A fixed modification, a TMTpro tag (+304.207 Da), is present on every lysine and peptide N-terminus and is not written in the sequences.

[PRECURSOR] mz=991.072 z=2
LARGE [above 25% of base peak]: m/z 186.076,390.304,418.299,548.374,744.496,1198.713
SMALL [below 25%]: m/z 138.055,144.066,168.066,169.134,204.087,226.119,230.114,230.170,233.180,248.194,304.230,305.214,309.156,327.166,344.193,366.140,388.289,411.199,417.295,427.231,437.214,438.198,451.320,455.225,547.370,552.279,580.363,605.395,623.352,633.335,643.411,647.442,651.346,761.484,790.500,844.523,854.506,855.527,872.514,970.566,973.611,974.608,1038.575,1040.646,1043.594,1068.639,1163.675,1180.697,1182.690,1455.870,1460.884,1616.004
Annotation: [(451.32, "y_1"), (548.37, "y_2"), (647.44, "y_3"), (744.50, "y_4"), (973.61, "y_6"), (1198.71, "y_8"), (418.30, "b_1"), (643.41, "b_3"), (872.51, "b_5"), (1068.64, "b_7"), (855.53, "y_5-17"), (1180.70, "y_8-18"), (854.51, "b_5-18"), (390.30, "a_1"), (844.52, "a_5"), (1040.65, "a_7"), (138.06, "ox HexNAc fragment"), (144.07, "ox HexNAc fragment"), (168.07, "ox HexNAc-2H2O"), (186.08, "ox HexNAc-H2O"), (204.09, "ox HexNAc"), (366.14, "ox HexHexNAc"), (1616.00, "Y0"), (226.12, "internal PQ"), (230.11, "internal QT"), (309.16, "internal PQT-18"), (327.17, "internal PQT"), (455.23, "internal PQTQ"), (552.28, "internal PQTQP"), (651.35, "internal PQTQPV"), (305.21, "intact tag")]
Leading candidate: IPQT[+365.1322]QPVPK (confidence 90%)
PTMs: O-linked sugar of composition HexNAc1Hex1 on T4
Explained intensity: 87%
Organism: Homo sapiens
Observed mass: 1980.129 Da
Stretches of unproven order: P2-Q3, T4-Q5

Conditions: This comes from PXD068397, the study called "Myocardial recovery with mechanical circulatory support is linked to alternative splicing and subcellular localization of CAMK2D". The sample derives from Homo sapiens. Proteins were proteolysed with trypsin. Spectra were acquired on Q Exactive HF-X. Note that fragments of known charge are reported as if singly charged.